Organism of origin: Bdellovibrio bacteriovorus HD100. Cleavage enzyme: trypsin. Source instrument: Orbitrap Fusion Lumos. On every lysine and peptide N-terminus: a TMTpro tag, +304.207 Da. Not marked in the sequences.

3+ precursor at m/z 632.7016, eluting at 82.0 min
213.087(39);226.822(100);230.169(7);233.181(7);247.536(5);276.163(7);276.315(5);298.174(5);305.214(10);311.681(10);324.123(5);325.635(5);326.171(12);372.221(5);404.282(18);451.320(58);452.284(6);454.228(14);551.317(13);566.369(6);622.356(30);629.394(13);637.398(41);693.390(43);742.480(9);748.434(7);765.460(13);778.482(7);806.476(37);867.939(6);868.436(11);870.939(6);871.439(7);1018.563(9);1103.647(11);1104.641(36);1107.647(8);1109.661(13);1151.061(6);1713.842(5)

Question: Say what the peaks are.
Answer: PD internal (213.09), cleaved tag (305.21), LPD internal (326.17), b(1) (404.28), y(1) (451.32), PDIQ internal (454.23), b(2) (551.32), b(3) (622.36), b(4)-CH4SO (629.39), y(2) (637.40), b(4) (693.39), b(5)-CH4SO (742.48), y(3)-NH3 (748.43), y(3) (765.46), a(5) (778.48), b(5) (806.48), b(7) (1018.56)

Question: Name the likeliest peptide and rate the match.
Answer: VM[+15.9949]AALPDIQWK
Certainty: 0.99